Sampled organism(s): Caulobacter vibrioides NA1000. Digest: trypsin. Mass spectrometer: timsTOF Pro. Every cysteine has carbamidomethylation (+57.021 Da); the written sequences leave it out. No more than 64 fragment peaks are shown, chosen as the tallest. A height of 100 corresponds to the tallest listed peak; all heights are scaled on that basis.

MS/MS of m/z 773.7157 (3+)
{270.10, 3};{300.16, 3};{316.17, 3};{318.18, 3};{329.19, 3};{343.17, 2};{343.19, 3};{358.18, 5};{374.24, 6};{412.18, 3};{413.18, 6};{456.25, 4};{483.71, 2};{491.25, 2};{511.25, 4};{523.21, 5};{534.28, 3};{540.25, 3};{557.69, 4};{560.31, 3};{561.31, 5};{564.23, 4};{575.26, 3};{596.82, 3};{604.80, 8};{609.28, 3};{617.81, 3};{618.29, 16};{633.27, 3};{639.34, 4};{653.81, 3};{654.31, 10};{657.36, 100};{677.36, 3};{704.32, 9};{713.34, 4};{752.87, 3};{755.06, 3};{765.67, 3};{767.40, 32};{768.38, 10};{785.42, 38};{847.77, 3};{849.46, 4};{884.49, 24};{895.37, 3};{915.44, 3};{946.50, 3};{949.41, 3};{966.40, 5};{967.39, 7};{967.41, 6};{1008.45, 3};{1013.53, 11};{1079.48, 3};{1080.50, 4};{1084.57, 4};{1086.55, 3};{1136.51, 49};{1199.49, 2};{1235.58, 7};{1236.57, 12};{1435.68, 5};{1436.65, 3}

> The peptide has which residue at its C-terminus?
Lysine [K].

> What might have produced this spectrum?
- APFVCEFDIGVAEVQPGEGAVK, secure, 99%

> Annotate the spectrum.
| m/z | ion |
|---|---|
| 300.16 | VAE internal |
| 316.17 | b3 |
| 329.19 | y7++ |
| 374.24 | y4 |
| 412.18 | QPGE internal |
| 511.25 | PGEGAV internal |
| 560.31 | y6 |
| 575.26 | b5 |
| 633.27 | PFVCE internal |
| 639.34 | y7-H2O |
| 657.36 | y7 |
| 677.36 | y14++ |
| 704.32 | b6 |
| 767.40 | y8-H2O |
| 768.38 | y8-NH3 |
| 785.42 | y8 |
| 884.49 | y9 |
| 966.40 | b8 |
| 1013.53 | y10 |
| 1079.48 | b9 |
| 1084.57 | y11 |
| 1136.51 | b10 |
| 1235.58 | b11 |
| 1435.68 | b13 |

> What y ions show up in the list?
y4, y6, y7, y8, y9, y10, y11 and y14.

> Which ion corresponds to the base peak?
m/z 657.36 = y7; the last 7 residues (PGEGAVK), charge 1+.

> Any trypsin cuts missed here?
None.

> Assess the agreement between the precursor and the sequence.
Against the calculated m/z of 773.7157, the error is 0.0 ppm.